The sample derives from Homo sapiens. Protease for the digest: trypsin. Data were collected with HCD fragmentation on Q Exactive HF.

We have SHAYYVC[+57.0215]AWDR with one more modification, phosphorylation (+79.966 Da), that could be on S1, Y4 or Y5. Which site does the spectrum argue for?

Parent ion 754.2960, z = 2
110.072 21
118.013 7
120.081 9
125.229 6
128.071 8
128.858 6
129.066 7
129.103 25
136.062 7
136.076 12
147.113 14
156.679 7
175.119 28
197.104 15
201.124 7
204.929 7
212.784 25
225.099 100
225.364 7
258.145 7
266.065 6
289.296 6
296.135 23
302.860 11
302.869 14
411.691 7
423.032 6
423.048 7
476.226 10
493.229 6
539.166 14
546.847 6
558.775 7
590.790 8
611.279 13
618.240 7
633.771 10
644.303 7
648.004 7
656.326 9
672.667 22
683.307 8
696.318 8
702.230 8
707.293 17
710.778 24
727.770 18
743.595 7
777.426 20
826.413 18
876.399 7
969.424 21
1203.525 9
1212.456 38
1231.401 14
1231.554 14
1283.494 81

Y4 accounts for b4 at 539.166 and y7 at 969.424, which Y5 cannot do. Agreement with b2 at 225.099, y8 at 1212.456 and y9 at 1283.494 is found for Y4 but not for S1. The modified residue is Y4: SHAY[+79.9663]YVC[+57.0215]AWDR.

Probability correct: 0.99
Peak labels: {"175.119": "y1", "476.226": "y3", "707.293": "y5", "969.424": "y7", "1212.456": "y8", "1283.494": "y9", "710.778": "y10²⁺", "225.099": "b2", "296.135": "b3", "539.166": "b4", "702.230": "b5", "197.104": "a2", "110.072": "immonium H", "136.076": "immonium Y"}